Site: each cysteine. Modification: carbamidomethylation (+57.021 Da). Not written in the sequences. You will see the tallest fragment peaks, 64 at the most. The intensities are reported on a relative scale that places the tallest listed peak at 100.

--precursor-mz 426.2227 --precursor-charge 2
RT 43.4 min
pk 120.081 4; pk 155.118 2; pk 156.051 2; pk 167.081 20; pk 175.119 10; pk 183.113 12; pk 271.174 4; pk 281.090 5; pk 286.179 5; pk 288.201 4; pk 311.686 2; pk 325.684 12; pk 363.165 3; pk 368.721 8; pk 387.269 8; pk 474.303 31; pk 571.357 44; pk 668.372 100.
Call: IS[Phospho]PSVLR (99%)
Mass error: -0.6 ppm; Backbone bonds with an ion: 5 of 6; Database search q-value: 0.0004; From protein: Specifically androgen-regulated gene protein (SARG, Q9BW04); Species: Homo sapiens
Fragment ions:
ion	m/z
y5	571.357
y4	474.303
b2-H3PO4	183.113
y1	175.119
y3	387.269
b2	281.090
y5 2+	286.179
y2	288.201
y2-NH3	271.174

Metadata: This sample is of Homo sapiens origin. Recorded for this sample: material: cancer cell line. The digesting enzyme was trypsin. Acquisition instrument: Q Exactive Plus.